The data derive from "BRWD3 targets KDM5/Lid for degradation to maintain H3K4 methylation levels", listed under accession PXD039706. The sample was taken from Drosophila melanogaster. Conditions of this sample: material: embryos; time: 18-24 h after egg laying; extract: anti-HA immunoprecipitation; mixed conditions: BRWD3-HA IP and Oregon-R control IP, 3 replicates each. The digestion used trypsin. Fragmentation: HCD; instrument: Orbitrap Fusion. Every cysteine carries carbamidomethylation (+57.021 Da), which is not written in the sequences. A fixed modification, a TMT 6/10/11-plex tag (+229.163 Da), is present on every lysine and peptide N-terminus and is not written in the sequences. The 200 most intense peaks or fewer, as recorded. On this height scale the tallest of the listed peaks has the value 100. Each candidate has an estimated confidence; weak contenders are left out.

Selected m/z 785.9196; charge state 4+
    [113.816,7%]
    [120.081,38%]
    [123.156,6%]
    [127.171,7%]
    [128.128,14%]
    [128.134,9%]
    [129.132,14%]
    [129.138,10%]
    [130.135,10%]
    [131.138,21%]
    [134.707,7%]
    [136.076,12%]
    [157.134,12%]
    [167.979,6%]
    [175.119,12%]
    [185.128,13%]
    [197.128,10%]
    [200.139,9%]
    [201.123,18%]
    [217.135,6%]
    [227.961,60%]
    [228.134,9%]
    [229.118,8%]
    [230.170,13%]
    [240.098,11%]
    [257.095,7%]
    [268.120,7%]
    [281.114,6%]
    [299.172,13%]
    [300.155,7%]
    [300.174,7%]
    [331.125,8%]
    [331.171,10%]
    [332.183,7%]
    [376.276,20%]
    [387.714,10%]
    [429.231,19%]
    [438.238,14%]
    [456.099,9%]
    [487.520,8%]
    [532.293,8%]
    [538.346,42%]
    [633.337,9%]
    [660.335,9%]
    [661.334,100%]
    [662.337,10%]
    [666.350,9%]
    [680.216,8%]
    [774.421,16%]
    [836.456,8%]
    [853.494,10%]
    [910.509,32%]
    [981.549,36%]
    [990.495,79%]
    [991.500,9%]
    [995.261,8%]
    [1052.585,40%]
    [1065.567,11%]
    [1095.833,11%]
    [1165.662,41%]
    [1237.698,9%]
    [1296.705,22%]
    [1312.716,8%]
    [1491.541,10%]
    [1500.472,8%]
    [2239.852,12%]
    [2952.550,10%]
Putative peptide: GASSEITDIAINLDNTMLAAGSLDHILR
Assignment confidence: 0.90
Modifications: only the fixed ones
Chemical formula: C131[13C]4H227N36[15N]O46S
Calculated mass: 3139.6386 Da
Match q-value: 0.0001
Neutral mass: 3139.649 Da
Stretches of unproven order: G1-S4, T7-D8, I9-T16, S22-D24, H25-L27
Ion assignments:
mz,ion
175.119,y1
538.346,y4
853.494,y7
910.509,y8
981.549,y9
1052.585,y10
1165.662,y11
1296.705,y12
532.293,b4
661.334,b5
774.421,b6
990.495,b8
836.456,y7-NH3
633.337,a5
157.134,int. IA-CO
185.128,int. IA
200.139,int. IN-CO
201.123,int. SL
228.134,int. IN
229.118,int. DI
299.172,int. AIN
300.155,int. DIA
331.125,int. DNT
230.170,whole tag
128.128,reporter
128.134,reporter
129.132,reporter
129.138,reporter
130.135,reporter
131.138,reporter
662.337,b5 iso1
991.500,b8 iso1